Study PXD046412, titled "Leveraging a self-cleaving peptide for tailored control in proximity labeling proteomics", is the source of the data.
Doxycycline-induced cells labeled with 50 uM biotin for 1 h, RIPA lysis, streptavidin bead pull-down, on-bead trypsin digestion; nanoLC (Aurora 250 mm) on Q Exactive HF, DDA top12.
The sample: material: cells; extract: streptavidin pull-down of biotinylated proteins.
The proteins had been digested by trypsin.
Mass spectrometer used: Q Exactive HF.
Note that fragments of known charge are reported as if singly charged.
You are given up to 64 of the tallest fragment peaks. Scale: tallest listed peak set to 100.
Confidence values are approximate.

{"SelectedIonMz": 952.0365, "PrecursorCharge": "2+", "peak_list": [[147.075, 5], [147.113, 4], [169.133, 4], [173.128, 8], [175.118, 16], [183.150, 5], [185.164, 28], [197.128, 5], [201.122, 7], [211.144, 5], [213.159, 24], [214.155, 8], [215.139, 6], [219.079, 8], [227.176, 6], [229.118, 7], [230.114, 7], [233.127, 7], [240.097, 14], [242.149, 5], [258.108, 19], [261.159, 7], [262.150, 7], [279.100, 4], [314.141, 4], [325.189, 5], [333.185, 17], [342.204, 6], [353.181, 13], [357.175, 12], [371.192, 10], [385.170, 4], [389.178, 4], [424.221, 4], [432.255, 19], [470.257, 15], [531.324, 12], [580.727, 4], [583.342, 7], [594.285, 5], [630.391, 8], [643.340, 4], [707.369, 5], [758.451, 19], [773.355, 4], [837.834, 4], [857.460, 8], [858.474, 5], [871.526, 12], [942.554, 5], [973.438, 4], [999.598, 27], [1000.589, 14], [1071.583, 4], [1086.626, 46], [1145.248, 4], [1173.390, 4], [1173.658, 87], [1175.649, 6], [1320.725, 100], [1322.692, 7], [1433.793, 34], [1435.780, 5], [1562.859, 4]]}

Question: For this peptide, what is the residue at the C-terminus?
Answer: The residue is arginine (R).

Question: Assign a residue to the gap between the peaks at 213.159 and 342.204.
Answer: The peaks are 129.045 apart, matching glutamate (E) with residue mass 129.043.

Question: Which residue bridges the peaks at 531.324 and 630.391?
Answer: The difference is 99.067, which corresponds to valine (V), residue mass 99.068.

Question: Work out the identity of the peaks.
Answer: y1 +R 175.118; y2 +S 262.150; y3 +A 333.185; y4 +V 432.255; y5 +V 531.324; y6 +V 630.391; y7 +Q 758.451; y8 +I 871.526; y10 +GA 999.598; y11 +S 1086.626; y12 +S 1173.658; y13 +F 1320.725; y14 +L 1433.793; b2 +LV 213.159; b3 +E 342.204; b4 +Q 470.257; b5 +L 583.342; a2 185.164; int(VE-CO) 201.122; int(QL-CO) 214.155; int(VE) 229.118; int(EQ-CO) 230.114; int(EQ-H2O) 240.097; int(QL) 242.149; int(EQ) 258.108; int(LF) 261.159; int(EQL-H2O) 353.181; int(VEQ) 357.175; int(EQL) 371.192

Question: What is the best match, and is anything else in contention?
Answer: LVEQLFSSGAIQVVVASR
Probability correct: 99%

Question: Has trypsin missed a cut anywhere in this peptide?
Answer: None were missed.

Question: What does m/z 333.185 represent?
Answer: m/z 333.185 represents y3, namely the last 3 residues (ASR), charge 1+.

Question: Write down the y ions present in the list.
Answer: y1, y2, y3, y4, y5, y6, y7, y8, y10, y11, y12, y13 and y14.